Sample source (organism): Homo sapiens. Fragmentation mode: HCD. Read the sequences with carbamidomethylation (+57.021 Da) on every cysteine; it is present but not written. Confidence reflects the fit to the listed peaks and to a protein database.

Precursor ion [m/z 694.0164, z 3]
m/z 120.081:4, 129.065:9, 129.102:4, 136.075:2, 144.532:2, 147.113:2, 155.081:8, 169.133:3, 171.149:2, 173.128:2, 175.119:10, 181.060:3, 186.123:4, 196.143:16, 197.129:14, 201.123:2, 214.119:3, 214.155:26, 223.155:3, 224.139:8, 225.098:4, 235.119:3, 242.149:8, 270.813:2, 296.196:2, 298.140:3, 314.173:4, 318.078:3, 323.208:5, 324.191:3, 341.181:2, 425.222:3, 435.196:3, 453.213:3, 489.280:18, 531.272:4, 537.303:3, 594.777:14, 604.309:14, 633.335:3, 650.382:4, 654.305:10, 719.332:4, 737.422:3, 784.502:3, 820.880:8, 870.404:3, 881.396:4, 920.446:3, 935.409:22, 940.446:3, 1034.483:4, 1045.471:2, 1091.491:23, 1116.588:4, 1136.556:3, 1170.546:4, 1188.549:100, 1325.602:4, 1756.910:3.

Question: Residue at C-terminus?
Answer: R, arginine.

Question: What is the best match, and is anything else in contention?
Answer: QIVVDLSHPGVSEDDQVSR
Estimated probability: 0.99
Also possible: none

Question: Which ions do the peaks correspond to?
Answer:
* 175.119 = y1
* 489.280 = y4
* 604.309 = y5
* 719.332 = y6
* 935.409 = y8
* 1034.483 = y9
* 1091.491 = y10
* 1188.549 = y11
* 594.777 = y11++
* 1325.602 = y12
* 820.880 = y15++
* 870.404 = y16++
* 242.149 = b2
* 1170.546 = y11-H2O
* 654.305 = y12-H2O++
* 224.139 = b2-H2O
* 323.208 = b3-H2O
* 324.191 = b3-NH3
* 537.303 = b5-H2O
* 650.382 = b6-H2O
* 737.422 = b7-H2O
* 214.155 = a2
* 155.081 = internal PG
* 173.128 = internal LS-CO
* 201.123 = internal LS
* 225.098 = internal SH
* 235.119 = internal HP
* 314.173 = internal VVD
* 341.181 = internal PGVS